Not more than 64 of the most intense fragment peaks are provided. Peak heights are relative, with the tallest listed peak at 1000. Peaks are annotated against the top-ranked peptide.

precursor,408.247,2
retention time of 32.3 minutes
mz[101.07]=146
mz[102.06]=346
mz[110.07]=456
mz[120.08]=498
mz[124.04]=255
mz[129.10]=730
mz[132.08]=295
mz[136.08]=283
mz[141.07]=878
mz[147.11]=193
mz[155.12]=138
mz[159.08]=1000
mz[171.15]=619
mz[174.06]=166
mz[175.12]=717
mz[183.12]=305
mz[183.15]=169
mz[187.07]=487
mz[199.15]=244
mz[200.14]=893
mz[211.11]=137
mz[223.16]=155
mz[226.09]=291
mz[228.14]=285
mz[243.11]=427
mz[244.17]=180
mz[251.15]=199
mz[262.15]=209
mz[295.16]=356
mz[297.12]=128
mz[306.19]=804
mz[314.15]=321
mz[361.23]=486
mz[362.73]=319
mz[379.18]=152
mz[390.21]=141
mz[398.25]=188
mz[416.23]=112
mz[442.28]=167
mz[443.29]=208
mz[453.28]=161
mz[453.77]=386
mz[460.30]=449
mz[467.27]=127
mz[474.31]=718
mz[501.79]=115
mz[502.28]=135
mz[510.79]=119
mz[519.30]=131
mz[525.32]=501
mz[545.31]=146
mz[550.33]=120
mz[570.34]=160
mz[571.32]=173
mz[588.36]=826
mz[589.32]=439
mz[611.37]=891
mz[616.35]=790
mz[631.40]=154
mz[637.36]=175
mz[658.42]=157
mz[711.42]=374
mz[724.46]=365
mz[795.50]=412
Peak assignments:
ion	m/z
y1 +R	175.12
y4 +TAI	460.30
y5 +Q	588.36
b2 +NL	228.14
y4-H2O	442.28
y5-H2O	570.34
y5-NH3	571.32
b2-NH3	211.11
a2	200.14
Proposed peptide: NLQTAIR
Certainty: 0.90
Modifications: none | Share of listed intensity explained: 17% | Bonds covered: 3 of 6 | Source protein: Adenine DNA glycosylase (mutY, A0A2X0S7G7) | Residues: 94-100 | Organism: Brochothrix thermosphacta | Precursor neutral mass: 814.479 Da

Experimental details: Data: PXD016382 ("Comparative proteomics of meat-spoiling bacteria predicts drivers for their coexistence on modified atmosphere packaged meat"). Sample details: material: bacterial cells; medium: meat simulation medium; time: exponential growth phase. Proteolysis: trypsin. Spectra were acquired by HCD fragmentation; the instrument was Q Exactive HF-X.